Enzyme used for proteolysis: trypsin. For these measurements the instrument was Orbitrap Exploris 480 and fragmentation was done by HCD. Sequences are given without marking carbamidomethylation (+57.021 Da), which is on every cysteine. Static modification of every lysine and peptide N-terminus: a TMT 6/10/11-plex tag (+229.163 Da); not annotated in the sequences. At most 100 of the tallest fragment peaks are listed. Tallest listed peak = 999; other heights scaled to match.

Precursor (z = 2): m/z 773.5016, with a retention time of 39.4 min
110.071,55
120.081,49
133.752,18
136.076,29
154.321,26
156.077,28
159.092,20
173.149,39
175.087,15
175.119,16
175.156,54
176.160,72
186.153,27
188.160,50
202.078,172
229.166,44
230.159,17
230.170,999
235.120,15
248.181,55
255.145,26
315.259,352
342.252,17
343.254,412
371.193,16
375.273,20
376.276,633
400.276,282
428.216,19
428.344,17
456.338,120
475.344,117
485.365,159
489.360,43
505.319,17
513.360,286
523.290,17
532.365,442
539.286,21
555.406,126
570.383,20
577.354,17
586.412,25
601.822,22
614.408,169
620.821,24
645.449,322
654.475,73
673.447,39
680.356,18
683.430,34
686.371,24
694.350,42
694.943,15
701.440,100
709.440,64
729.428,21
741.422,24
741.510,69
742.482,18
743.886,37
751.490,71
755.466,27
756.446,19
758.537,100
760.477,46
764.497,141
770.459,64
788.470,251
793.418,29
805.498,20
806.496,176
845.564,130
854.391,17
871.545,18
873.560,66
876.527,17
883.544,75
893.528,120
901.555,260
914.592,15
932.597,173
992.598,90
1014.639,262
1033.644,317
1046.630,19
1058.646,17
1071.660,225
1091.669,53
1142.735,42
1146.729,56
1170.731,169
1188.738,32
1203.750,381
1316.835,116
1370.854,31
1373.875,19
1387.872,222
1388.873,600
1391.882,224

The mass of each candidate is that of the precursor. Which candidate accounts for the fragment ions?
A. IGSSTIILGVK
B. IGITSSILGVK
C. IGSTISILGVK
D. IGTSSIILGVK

Option B.

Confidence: 99%
Fragment matches: 230.170 intact tag | 315.259 a1 | 343.254 b1 | 376.276 y1 | 400.276 b2 | 475.344 y2 | 485.365 a3 | 513.360 b3 | 532.365 y3 | 586.412 a4 | 614.408 b4 | 645.449 y4 | 673.447 a5 | 683.430 b5-18 | 701.440 b5 | 741.510 y5-17 | 758.537 y5 | 760.477 a6 | 764.497 parent-18^2+ | 770.459 b6-18 | 788.470 b6 | 845.564 y6 | 873.560 a7 | 883.544 b7-18 | 901.555 b7 | 914.592 y7-18 | 932.597 y7 | 1014.639 b8 | 1033.644 y8 | 1071.660 b9 | 1142.735 a10 | 1146.729 y9 | 1170.731 b10 | 1203.750 y10